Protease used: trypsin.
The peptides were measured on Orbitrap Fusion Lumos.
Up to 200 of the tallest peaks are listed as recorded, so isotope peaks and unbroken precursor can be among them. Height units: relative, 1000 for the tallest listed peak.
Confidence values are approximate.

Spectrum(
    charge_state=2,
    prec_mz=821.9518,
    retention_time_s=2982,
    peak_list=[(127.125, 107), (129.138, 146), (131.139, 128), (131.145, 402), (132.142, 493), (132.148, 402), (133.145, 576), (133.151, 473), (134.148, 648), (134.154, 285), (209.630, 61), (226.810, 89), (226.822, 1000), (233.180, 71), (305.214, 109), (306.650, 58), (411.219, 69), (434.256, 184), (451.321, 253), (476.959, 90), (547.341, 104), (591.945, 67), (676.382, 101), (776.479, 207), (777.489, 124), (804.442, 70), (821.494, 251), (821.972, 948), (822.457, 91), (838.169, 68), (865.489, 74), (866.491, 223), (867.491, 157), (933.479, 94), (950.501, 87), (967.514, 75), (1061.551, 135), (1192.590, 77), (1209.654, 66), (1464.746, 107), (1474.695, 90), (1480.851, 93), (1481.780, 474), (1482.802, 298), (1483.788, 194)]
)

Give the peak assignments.
m/z 451.321: y1
m/z 967.514: y5
m/z 1209.654: y7
m/z 434.256: b1
m/z 547.341: b2
m/z 676.382: b3
m/z 804.442: b4
m/z 933.479: b5
m/z 1061.551: b6
m/z 1192.590: b7
m/z 950.501: y5-NH3
m/z 305.214: cleaved tag
m/z 127.125: tag reporter
m/z 129.138: tag reporter
m/z 131.139: tag reporter
m/z 131.145: tag reporter
m/z 132.142: tag reporter
m/z 132.148: tag reporter
m/z 133.145: tag reporter
m/z 133.151: tag reporter
m/z 134.148: tag reporter
m/z 134.154: tag reporter

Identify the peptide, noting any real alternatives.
{"[+304.2071]-Q[+0.9840]LEQEQMK[+304.2071]": "secure"}